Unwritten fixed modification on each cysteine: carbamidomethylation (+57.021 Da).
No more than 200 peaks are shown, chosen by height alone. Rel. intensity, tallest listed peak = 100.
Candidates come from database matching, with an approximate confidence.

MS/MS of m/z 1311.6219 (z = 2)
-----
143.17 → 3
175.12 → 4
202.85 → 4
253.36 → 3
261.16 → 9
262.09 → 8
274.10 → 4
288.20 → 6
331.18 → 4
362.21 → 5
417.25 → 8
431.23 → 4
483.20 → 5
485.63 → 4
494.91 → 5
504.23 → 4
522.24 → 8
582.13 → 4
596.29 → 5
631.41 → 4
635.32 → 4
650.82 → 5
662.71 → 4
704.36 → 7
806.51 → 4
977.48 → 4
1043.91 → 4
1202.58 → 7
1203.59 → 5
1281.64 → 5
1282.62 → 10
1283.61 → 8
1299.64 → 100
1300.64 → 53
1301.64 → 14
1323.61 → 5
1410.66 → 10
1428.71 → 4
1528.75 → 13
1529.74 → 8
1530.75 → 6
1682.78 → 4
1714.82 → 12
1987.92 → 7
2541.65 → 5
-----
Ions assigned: y1 = 175.12, b2 = 261.16, internal TC = 262.09, internal SGE = 274.10, y2 = 288.20, b3 = 362.21, y3 = 417.25, internal PPQC = 483.20, b4-18 = 504.23, b4 = 522.24, internal PPQCI = 596.29, b5 = 635.32, y6 = 704.36, y8 = 977.48, y10 = 1202.58, y10 isotope = 1203.59, y11-17 = 1282.62, y11-17 isotope = 1283.61, y11 = 1299.64, y11 isotope = 1300.64, y11 2nd isotope = 1301.64, b11 = 1323.61, y12-17 = 1410.66, y13 = 1528.75, y13 isotope = 1529.74, y13 2nd isotope = 1530.75, y14 = 1714.82, y17 = 1987.92
Candidate peptides: {"FITCISGEWTQPPQCIATDELR": "99%"}
PTMs: only the fixed ones; Theoretical neutral mass: 2621.2254 Da; Precursor error: +1.5 ppm; Bonds covered: 13 of 21; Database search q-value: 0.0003; Precursor neutral mass: 2621.229 Da; Order not fixed by the main ion series: F1-I2, S6-E8, T10-Q11, P13-Q14, C15-I16, A17-D19

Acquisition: Digestion of the proteins employed trypsin. Acquisition instrument: Q Exactive.